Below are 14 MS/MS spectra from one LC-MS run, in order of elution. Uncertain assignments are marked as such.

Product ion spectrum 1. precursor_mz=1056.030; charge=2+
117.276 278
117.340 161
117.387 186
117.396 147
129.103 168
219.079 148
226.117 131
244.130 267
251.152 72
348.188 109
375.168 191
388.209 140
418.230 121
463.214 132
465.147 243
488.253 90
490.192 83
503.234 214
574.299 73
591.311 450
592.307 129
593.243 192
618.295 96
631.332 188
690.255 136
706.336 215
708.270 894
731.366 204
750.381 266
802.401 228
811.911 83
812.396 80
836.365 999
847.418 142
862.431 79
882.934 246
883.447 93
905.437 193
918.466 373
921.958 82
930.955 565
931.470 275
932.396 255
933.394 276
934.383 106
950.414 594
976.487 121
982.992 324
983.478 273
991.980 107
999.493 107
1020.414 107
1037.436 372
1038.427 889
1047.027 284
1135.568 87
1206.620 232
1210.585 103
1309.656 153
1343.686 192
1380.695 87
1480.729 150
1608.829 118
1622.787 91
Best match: IHHDKHHAAYVAGANAAAEK, almost certain, 99%
Molecular formula: C92H139N31O27; Protein match: Superoxide dismutase (Amuc_1592, B2ULM5); Precursor neutral mass: 2110.045 Da
Ions assigned: y18(2+) (930.96) | b18(2+) (918.47) | b19(2+) (982.99) | precursor-H2O(2+) (1047.03) | b6-H2O (750.38) | b17(2+) (882.93) | y13 (1206.62) | y9 (802.40) | b4 (503.23) | y8 (731.37) | b7 (905.44) | y14 (1343.69) | b5 (631.33) | y1-H2O (129.10) | b11 (1309.66) | y15 (1480.73) | b16(2+) (847.42) | b3 (388.21) | y4 (418.23) | b8 (976.49) | y16 (1608.83) | y19(2+) (999.49) | b10 (1210.59) | y10-H2O (883.45) | b15 (1622.79) | y12 (1135.57) | b12 (1380.70) | b15(2+) (811.91) | y18-H2O(2+) (921.96) | y17(2+) (862.43) | b2 (251.15)

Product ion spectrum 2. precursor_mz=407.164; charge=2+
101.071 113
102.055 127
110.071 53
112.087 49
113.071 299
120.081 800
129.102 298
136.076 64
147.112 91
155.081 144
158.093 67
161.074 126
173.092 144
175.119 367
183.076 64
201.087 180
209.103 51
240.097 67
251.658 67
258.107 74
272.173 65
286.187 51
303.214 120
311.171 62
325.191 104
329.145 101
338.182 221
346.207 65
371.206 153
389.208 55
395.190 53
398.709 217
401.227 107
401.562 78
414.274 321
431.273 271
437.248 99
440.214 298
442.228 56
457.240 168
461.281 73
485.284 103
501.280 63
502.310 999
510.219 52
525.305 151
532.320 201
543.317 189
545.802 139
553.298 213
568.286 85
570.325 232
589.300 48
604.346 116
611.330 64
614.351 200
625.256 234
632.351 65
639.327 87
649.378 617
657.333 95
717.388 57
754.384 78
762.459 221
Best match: GMDGDYR, highly likely, 90%
Molecular formula: C32H48N10O13S; Protein match: Arginine--tRNA ligase (argS, B2UPU8); Precursor neutral mass: 812.313 Da
Ions assigned: y1 (175.12) | y5 (625.26) | y2 (338.18) | a2 (161.07) | y1-NH3 (158.09) | imm Y (136.08) | imm R-NH3 (112.09)
Probably mixed in: KAEQLFAQKR [z=3] - y2 (303.21) | y3 (431.27) | b4 (457.24) | y4 (502.31) | b5 (570.33) | y5 (649.38) | b6 (717.39) | y6 (762.46)

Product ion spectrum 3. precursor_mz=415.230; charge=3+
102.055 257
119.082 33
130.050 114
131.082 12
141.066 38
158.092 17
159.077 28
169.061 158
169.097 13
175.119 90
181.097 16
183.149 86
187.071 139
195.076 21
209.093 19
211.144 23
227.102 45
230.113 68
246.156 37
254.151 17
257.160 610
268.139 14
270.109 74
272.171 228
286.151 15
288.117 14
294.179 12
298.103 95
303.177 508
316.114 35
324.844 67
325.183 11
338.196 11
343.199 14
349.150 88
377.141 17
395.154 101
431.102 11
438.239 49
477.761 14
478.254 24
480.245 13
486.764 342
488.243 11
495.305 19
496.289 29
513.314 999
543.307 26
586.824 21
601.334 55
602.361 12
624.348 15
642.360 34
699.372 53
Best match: ASIPAETTAARR, highly likely, 90%
Molecular formula: C51H90N18O18; Protein match: Trigger factor (tig, B2UQZ3); Precursor neutral mass: 1242.668 Da
Ions assigned: y9(2+) (486.76) | imm E (102.06) | y1 (175.12) | y9(3+) (324.84) | y8(2+) (438.24) | b2-H2O (141.07) | b2 (159.08) | y10(2+) (543.31) | y9-NH3(2+) (478.25) | y11(2+) (586.82) | y1-NH3 (158.09) | b3-H2O (254.15) | y9-H2O(2+) (477.76) | a2 (131.08) | y6(2+) (338.20)
Probably mixed in: EGEPLGAR [z=2] - b2 (187.07) | y2 (246.16) | y3 (303.18) | b3 (316.11) | y5 (513.31) | y6 (642.36)

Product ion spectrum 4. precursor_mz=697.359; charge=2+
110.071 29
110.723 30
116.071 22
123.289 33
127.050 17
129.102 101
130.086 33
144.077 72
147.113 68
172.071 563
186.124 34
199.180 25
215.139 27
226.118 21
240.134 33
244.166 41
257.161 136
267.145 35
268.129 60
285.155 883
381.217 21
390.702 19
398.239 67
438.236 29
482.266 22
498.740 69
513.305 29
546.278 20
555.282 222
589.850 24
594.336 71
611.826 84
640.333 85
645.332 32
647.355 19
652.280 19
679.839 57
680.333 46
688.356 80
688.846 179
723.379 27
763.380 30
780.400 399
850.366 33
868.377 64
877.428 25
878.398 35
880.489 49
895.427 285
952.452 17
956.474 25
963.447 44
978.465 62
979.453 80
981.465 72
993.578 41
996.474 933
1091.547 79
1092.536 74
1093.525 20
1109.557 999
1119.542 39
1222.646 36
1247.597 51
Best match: NGIITDGERYQK, almost certain, 99%
Molecular formula: C59H96N18O21; Protein match: DNA-directed RNA polymerase subunit beta' (rpoC, B2UQY1); Precursor neutral mass: 1392.703 Da
Ions assigned: y9 (1109.56) | y8 (996.47) | b3 (285.16) | b2 (172.07) | y6 (780.40) | y7 (895.43) | y9(2+) (555.28) | precursor-NH3(2+) (688.85) | a3 (257.16) | y1-H2O (129.10) | y11(2+) (640.33) | y10(2+) (611.83) | y8-NH3 (979.45) | precursor-H2O(2+) (688.36) | y9-H2O (1091.55) | y9-NH3 (1092.54) | a2 (144.08) | y4 (594.34) | y8(2+) (498.74) | y1 (147.11) | b4 (398.24) | y8-H2O (978.47) | b3-NH3 (268.13) | b11 (1247.60) | b10 (1119.54) | y10 (1222.65) | y7-NH3 (878.40) | b3-H2O (267.15) | y1-NH3 (130.09) | y3 (438.24) | y5 (723.38) | int(IT) (215.14) | b9 (956.47) | b5-NH3 (482.27) | b4-NH3 (381.22) | y9-H2O(2+) (546.28) | y6(2+) (390.70)

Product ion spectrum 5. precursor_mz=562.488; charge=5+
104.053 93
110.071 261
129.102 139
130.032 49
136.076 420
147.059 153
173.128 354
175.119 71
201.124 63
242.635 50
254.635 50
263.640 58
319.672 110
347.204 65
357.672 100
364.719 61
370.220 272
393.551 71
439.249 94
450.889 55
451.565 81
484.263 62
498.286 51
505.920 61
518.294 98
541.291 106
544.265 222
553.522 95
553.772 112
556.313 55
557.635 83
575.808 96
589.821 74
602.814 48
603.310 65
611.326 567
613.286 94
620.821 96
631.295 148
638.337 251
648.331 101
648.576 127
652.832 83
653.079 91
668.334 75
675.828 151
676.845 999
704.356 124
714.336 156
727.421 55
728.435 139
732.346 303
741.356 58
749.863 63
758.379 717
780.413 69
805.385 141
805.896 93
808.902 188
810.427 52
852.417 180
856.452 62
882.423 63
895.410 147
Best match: SIELENGHLLSKHPGNCKFPHGHTR, about even, 60%
Precursor neutral mass: 2807.404 Da
Ions assigned: a2 (173.13) | imm H (110.07) | y12(2+) (675.83) | y6 (704.36) | b6-H2O (668.33) | y1 (175.12) | b2 (201.12) | y12(3+) (450.89)

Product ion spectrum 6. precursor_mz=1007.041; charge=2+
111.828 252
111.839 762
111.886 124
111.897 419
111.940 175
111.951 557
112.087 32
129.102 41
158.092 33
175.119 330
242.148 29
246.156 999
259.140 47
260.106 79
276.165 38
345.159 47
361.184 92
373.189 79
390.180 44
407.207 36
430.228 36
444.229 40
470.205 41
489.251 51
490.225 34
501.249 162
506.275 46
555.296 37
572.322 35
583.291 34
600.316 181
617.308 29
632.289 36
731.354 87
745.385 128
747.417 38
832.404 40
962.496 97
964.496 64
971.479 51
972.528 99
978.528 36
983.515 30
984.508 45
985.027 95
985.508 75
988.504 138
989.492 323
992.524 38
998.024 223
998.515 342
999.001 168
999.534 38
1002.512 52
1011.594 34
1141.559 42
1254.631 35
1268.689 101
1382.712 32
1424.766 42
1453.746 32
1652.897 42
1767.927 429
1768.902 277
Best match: ISTQLAQLRQEGVVEDAR, highly likely, 90%
Molecular formula: C84H145N27O30; Protein match: Transcriptional regulator, ArsR family (Amuc_1067, B2UR08); Precursor neutral mass: 2012.067 Da
Ions assigned: y2 (246.16) | b16 (1767.93) | precursor-NH3(2+) (998.52) | y1 (175.12) | precursor-H2O(2+) (998.02) | y7 (745.39) | b11 (1268.69) | y3 (361.18) | y10-NH3 (1141.56) | b15 (1652.90) | b4 (430.23) | y11-NH3 (1254.63) | y4 (490.23) | b9 (1011.59) | y1-NH3 (158.09) | y12-NH3 (1382.71) | imm R-NH3 (112.09) | y13-NH3 (1453.75)

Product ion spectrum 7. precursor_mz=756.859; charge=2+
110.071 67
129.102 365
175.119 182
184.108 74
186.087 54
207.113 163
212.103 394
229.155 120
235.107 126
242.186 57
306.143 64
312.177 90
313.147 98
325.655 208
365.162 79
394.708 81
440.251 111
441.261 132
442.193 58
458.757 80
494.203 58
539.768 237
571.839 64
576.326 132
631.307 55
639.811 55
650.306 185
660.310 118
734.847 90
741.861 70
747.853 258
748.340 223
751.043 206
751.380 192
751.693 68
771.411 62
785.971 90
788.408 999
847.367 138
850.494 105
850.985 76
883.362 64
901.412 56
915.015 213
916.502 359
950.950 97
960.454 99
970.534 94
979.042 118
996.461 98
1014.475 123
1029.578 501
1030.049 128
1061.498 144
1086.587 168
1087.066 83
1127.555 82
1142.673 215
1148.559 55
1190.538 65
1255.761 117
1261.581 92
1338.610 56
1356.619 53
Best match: SFAETLVDRECSR, almost certain, 99%
Molecular formula: C62H101N19O23S; Protein match: Sun protein (Amuc_0561, B2UP28); Precursor neutral mass: 1511.703 Da
Ions assigned: precursor-H2O(2+) (747.85) | y9(2+) (539.77) | precursor-NH3(2+) (748.34) | y5 (650.31) | y1 (175.12) | a2 (207.11) | y9-NH3 (1061.50) | y7-NH3 (847.37) | b2 (235.11) | y8-NH3 (960.45) | y11-NH3 (1261.58) | y3 (365.16) | y10-NH3 (1190.54) | b3 (306.14) | y4 (494.20) | b12 (1338.61) | b6-H2O (631.31) | y11(2+) (639.81) | b10 (1148.56)

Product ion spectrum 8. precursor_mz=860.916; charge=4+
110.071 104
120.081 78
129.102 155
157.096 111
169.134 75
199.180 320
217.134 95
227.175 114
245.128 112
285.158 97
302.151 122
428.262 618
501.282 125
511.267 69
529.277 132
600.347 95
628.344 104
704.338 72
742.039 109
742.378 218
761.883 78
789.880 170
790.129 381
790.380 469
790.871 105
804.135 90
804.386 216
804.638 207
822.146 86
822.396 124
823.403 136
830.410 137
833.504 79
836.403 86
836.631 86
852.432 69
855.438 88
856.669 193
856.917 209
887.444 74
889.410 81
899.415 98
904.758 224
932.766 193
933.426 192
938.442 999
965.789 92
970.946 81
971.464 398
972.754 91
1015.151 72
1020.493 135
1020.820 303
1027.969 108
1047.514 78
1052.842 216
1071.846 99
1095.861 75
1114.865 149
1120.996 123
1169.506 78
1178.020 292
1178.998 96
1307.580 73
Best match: VGAGPFVTEDEDISNHLHSMGREFGATTGRPR, highly likely, 90%
Molecular formula: C146H226N46O49S; Protein match: Adenylosuccinate synthetase (purA, B2UPQ6); Precursor neutral mass: 3439.635 Da
Ions assigned: y25(3+) (938.44) | y26(3+) (971.46) | y27(3+) iso1 (1020.82) | y24(3+) (904.76) | y20(3+) iso1 (742.38) | y29(4+) iso1 (804.39) | y28(3+) (1052.84) | precursor-NH3(4+) iso1 (856.92) | y29(4+) iso2 (804.64) | precursor-NH3(4+) (856.67) | a2 (129.10) | y15(2+) (830.41) | y22(3+) (823.40) | y27(3+) (1020.49) | b6 (529.28) | a6 (501.28) | int(GPF) (302.15) | b2 (157.10) | y20(3+) (742.04) | imm H (110.07) | b7 (628.34) | y29(3+) (1071.85) | b4 (285.16) | y29(4+) (804.14) | imm F (120.08) | y19-NH3(2+) (1047.51) | y14(2+) (761.88) | y19(3+) (704.34) | b6-H2O (511.27)

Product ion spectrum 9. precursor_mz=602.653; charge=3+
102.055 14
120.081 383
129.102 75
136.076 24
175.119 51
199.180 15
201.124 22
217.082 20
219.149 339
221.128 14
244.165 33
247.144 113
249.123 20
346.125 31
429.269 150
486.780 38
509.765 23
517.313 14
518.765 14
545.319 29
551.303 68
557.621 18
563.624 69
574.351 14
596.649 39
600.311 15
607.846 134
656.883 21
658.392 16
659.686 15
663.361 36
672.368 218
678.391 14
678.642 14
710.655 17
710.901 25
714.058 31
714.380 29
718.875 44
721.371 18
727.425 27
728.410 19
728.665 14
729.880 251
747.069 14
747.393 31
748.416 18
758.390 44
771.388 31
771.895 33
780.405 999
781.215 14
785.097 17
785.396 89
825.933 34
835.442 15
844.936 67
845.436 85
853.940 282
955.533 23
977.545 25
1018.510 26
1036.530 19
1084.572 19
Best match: VFTDELEDLARTQIR, almost certain, 99%
Molecular formula: C78H128N22O27; Protein match: 3'-phosphate/5'-hydroxy nucleic acid ligase (Amuc_0909, B2UQK6); Precursor neutral mass: 1804.937 Da
Ions assigned: y13(2+) (780.41) | imm F (120.08) | a2 (219.15) | y14(2+) (853.94) | y12(2+) (729.88) | y11(2+) (672.37) | y7(2+) (429.27) | y10(2+) (607.85) | b2 (247.14) | y14-H2O(2+) iso1 (845.44) | y9(2+) (551.30) | y14-H2O(2+) (844.94) | y1 (175.12) | precursor-H2O(3+) (596.65) | y8(2+) (486.78) | y11-H2O(2+) (663.36) | y13-NH3(2+) (771.90) | int(TDE) (346.13) | y6-NH3 (727.43) | y8-NH3 (955.53) | int(FT) (249.12) | int(TD) (217.08) | y9-NH3 (1084.57) | y12-NH3(2+) (721.37) | int(FT-CO) (221.13) | y4 (517.31) | imm E (102.06)

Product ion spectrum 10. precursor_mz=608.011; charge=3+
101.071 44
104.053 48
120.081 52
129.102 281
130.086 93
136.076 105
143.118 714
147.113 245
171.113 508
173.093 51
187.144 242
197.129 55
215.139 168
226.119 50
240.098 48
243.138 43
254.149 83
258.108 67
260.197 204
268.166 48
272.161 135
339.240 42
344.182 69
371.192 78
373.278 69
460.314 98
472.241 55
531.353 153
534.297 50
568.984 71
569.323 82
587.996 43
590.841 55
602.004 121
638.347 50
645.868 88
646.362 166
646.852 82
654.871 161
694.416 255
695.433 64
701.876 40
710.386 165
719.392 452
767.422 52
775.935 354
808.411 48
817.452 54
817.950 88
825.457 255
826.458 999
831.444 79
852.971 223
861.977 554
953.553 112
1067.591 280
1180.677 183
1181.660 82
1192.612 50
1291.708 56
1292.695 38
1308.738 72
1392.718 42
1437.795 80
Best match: VATLEQLNKMYASLLK, almost certain, 99%
Molecular formula: C82H140N20O24S; Protein match: Uncharacterized protein (Amuc_2023, B2UP62); Precursor neutral mass: 1821.011 Da
Ions assigned: y14(2+) (826.46) | a2 (143.12) | y15(2+) (861.98) | b2 (171.11) | y12(2+) (719.39) | y13(2+) (775.94) | y1-H2O (129.10) | y9 (1067.59) | y6 (694.42) | y7 (825.46) | y1 (147.11) | y3(2+) (187.14) | y15-H2O(2+) (852.97) | y2 (260.20) | y10 (1180.68) | int(TL) (215.14) | y11-NH3(2+) (646.36) | y12-H2O(2+) (710.39) | y11(2+) (654.87) | y5 (531.35) | b3 (272.16) | precursor-H2O(3+) (602.00) | y8 (953.55) | imm Y (136.08) | y4 (460.31) | y1-NH3 (130.09) | y11-H2O(2+) (645.87) | y14-NH3(2+) (817.95) | b3-H2O (254.15) | int(LEQ) (371.19) | y11 (1308.74) | int(TLE) (344.18) | y3 (373.28) | int(EQ) (258.11) | y11-NH3 (1291.71) | int(TL-H2O) (197.13) | y10(2+) (590.84) | int(TLEQ) (472.24) | y14-H2O(2+) (817.45) | y13-NH3(2+) (767.42) | int(AT) (173.09) | y9(2+) (534.30) | imm M (104.05) | int(EQ-H2O) (240.10) | imm Q (101.07)

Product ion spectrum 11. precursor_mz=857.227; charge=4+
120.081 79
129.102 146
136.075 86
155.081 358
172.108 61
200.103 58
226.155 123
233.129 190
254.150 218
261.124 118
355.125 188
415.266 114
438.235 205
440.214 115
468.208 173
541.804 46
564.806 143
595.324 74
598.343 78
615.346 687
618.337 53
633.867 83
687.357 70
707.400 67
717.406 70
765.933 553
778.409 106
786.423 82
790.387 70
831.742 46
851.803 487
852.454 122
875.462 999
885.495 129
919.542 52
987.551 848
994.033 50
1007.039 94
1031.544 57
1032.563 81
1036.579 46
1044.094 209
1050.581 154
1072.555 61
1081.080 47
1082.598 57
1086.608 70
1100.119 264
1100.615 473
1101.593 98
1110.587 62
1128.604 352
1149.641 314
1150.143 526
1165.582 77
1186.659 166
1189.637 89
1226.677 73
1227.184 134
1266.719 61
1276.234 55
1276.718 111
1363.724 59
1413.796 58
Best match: KTGKPFFLYLAFPAPHGNLVVPGVPYPSGGGLK, highly likely, 90%
Molecular formula: C167H249N39O39; Protein match: Sulfatase (Amuc_0451, B2UNH7); Precursor neutral mass: 3424.879 Da
Ions assigned: y9 (875.46) | y7 (615.35) | b21(2+) iso1 (1150.14) | b20(2+) iso1 (1100.62) | int(PG) (155.08) | y12 (1128.60) | b21(2+) (1149.64) | b20(2+) (1100.12) | int(VPG) (254.15) | y9(2+) (438.24) | int(PY-CO) (233.13) | b19(2+) (1050.58) | y1-H2O (129.10) | y12(2+) (564.81) | b23(2+) iso1 (1227.18) | int(KP) (226.16) | int(PY) (261.12) | b4 (415.27) | y8 (778.41) | y21(2+) (1007.04) | imm Y (136.08) | b11(2+) (633.87) | imm F (120.08) | b10(2+) (598.34) | b23(2+) (1226.68) | b12(2+) (707.40) | y12-H2O (1110.59) | b11 (1266.72) | b12 (1413.80) | b9 (1082.60) | y11 (1031.54) | int(PHGNLV) (618.34) | b8 (919.54) | b18(2+) (994.03) | b9(2+) (541.80)

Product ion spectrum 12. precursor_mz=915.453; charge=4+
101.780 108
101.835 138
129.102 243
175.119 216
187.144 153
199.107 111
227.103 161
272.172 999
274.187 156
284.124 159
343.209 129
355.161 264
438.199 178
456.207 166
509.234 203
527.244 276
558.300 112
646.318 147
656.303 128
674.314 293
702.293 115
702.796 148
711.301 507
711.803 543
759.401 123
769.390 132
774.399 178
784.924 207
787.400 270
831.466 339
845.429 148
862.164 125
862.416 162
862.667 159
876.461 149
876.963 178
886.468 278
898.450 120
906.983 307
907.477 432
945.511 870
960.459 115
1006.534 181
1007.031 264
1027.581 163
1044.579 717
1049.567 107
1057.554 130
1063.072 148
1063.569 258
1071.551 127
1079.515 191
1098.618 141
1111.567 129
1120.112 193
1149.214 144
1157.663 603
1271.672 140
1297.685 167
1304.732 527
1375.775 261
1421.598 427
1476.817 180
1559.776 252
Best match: NITKDTAGNPVALGDKIVTCIIPCGTCDACLNTPAR, highly likely, 90%
Molecular formula: C153H260N44O51S4; Protein match: Alcohol dehydrogenase zinc-binding domain protein (Amuc_2116, B2UPP7); Precursor neutral mass: 3657.783 Da
Ions assigned: y14(2+) iso1 (711.80) | y14(2+) (711.30) | y14 (1421.60) | b20(2+) iso1 (1007.03) | b21(2+) iso1 (1063.57) | y1 (175.12) | b20(2+) (1006.53) | y7 (774.40) | b21(2+) (1063.07) | y8 (845.43) | y14-NH3(2+) (702.80) | y3 (343.21) | b11 (1111.57) | y14-H2O(2+) (702.29) | y9 (960.46) | y5 (558.30)

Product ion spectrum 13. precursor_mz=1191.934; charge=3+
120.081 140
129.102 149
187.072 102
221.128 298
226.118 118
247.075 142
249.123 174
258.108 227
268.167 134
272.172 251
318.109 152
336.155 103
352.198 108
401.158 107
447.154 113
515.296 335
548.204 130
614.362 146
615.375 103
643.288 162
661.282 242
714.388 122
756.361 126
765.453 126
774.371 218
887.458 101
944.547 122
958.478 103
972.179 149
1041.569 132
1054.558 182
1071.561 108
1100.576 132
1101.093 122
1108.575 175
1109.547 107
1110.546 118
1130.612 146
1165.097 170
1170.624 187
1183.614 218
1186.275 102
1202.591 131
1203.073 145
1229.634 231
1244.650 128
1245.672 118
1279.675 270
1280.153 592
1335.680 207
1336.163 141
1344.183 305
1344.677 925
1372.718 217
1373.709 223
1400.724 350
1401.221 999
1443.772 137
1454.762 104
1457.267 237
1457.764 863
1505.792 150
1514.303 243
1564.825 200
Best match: MDAETLLLETEESMLKAVDFAKQEFSGVRTGK, highly likely, 90%
Molecular formula: C155H253N39O53S2; Protein match: Ribosome-recycling factor (frr, B2UKL9); Precursor neutral mass: 3572.780 Da
Ions assigned: y25(2+) iso1 (1401.22) | y24(2+) iso1 (1344.68) | y25(2+) (1400.72) | y24(2+) (1344.18) | b6 (661.28) | y26(2+) (1457.27) | b7 (774.37) | y24-NH3(2+) (1335.68) | y10 (1108.58) | b6-H2O (643.29) | b3 (318.11) | y1-H2O (129.10) | b2 (247.08) | imm F (120.08) | b5 (548.20) | b7-H2O (756.36) | b4 (447.15) | y13 (1454.76) | precursor-NH3(3+) (1186.28) | b8 (887.46)
Probably mixed in: DAAFPLVNEIVPTSDPDEAFAGANWCLLVGSVPR [z=3] - b2 (187.07) | b3 (258.11) | y2 (272.17) | y5 (515.30) | y6 (614.36) | b7 (714.39)

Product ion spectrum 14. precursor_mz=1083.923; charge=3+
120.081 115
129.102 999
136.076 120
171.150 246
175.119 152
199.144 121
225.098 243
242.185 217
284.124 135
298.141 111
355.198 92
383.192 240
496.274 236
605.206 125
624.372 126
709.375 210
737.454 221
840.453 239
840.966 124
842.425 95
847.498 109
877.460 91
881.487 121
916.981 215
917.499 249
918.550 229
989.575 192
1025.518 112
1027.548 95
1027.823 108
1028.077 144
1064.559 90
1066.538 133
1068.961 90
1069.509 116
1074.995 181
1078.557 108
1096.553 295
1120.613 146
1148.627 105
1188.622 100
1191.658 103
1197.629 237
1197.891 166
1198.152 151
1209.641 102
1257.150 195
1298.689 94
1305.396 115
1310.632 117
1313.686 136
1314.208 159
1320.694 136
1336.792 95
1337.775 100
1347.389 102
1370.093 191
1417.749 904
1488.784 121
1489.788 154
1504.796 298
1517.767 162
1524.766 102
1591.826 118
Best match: LKPDAVLPEELKEVEAAPEAMAAALFDLLR, highly likely, 90%
Molecular formula: C147H241N35O45S; Protein match: RNA helicase (Amuc_0452, B2UNH8); Precursor neutral mass: 3248.747 Da
Ions assigned: y13 (1417.75) | y28(2+) (1504.80) | int(PDAV) (383.19) | int(PDAVL) (496.27) | y8 (918.55) | b7 (737.45) | b2 (242.19) | y13(2+) (709.38) | y23(2+) (1257.15) | y9 (989.58) | y14 iso1 (1489.79) | y1 (175.12) | y10 (1120.61) | y24(2+) (1313.69) | y12 (1320.69) | int(PDA) (284.12) | b6 (624.37) | b16(2+) (881.49) | y14 (1488.78) | imm F (120.08) | int(APE) (298.14) | y7 (847.50) | y11 (1191.66)

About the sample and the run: The sample was obtained from Akkermansia muciniphila ATCC BAA-835. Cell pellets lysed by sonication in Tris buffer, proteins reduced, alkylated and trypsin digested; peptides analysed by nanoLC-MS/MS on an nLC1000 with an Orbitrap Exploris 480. Sample details: strain: MucT (ATCC BAA-835); material: cells; medium: basal medium; treatment: vehicle control; time: 21 h. Protein digestion was performed with trypsin. Tandem mass spectra were obtained on Orbitrap Exploris 480 by means of HCD fragmentation.